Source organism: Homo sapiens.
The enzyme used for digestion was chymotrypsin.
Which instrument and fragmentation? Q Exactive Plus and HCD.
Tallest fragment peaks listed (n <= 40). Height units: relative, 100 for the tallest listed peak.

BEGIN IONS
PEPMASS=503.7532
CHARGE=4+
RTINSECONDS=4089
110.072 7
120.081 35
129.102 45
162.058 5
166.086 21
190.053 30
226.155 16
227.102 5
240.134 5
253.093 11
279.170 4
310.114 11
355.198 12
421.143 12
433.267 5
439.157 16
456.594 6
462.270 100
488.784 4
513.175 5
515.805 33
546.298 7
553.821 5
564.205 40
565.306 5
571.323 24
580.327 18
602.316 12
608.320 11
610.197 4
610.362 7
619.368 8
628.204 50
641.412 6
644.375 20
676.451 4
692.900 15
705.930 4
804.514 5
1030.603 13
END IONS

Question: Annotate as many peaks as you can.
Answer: 166.086 is y1 +F; 279.170 is y2 +L; 676.451 is y5 +LRK; 226.155 is y5+++; 804.514 is y6 +Q; 1030.603 is y8 +PE; 515.805 is y8++; 580.327 is y9++ +E; 644.375 is y10++ +K; 692.900 is y11++ +P; 462.270 is y11+++; 546.298 is y13+++ +HD; 565.306 is y14+++ +G; 608.320 is y15+++ +E; 190.053 is b1 +[Acetyl]-M[Oxidation]; 513.175 is b4 +EGH; 628.204 is b5 +D; 571.323 is y9-H2O++; 564.205 is b5-CH4SO; 610.197 is b5-H2O; 162.058 is a1; 227.102 is int. EP; 253.093 is int. HD; 310.114 is int. GHD; 355.198 is int. PKE; 439.157 is int. EGHD; 110.072 is imm. H; 120.081 is imm. F

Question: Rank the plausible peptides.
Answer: [Acetyl]-M[Oxidation]EGHDPKEPEQLRKLF, confident

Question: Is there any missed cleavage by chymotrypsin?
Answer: n = 2; after L12 and L15.